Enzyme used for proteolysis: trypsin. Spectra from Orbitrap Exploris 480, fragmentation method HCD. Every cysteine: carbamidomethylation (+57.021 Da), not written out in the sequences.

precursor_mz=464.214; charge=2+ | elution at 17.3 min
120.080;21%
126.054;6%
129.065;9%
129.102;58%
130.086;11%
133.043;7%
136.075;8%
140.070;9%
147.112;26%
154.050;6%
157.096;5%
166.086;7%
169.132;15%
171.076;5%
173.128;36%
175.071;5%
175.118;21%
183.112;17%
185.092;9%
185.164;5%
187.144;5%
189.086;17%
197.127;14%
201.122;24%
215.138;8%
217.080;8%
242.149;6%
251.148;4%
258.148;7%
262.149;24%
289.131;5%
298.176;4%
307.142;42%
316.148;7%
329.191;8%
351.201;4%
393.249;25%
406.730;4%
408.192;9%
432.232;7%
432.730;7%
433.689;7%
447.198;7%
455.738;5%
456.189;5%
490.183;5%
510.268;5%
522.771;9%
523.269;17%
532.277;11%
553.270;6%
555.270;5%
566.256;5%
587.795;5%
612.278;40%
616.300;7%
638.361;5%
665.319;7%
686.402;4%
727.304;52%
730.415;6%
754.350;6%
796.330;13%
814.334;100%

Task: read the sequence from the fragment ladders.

The precursor appears at m/z 464.214 with charge 2+; its neutral mass is 926.413 Da.

y ions: C-terminus first, starting mass water plus a proton (19.018):
y1 147.112: +128.094 = K
y2 307.142: +160.030 = C(+57.02)
y3 408.192: +101.050 = T
y5 612.278: +204.086 = maybe F + G; order not shown
y6 727.304: +115.026 = D
y7 814.334: +87.030 = S
Spacing between the final y ion and MH+: 113.09 = L/I

The b ions, taken from the N-terminus, build up from a proton (1.007):
b2 201.122: +200.115 = maybe L/I + S, or T + V; order not shown
b3 316.148: +115.026 = D

These singly charged ions give only part of the sequence: LSD[gap 204.086]TCK. I and L are not distinguished.

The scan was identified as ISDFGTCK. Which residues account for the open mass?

204.086: FG, 204.090 by calculation
The peptide's calculated mass is 926.417 Da.

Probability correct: 0.99
Ion assignments: 814.334 (y7+); 129.102 (y1-H2O+); 727.304 (y6+); 307.142 (y2+); 612.278 (y5+); 173.128 (a2+); 147.112 (y1+); 201.122 (b2+); 120.080 (F immonium); 183.112 (b2-H2O+); 796.330 (y7-H2O+); 130.086 (y1-NH3+); 408.192 (y3+); 447.198 (y4-H2O+); 316.148 (b3+); 133.043 (C(cam) immonium); 289.131 (y2-H2O+)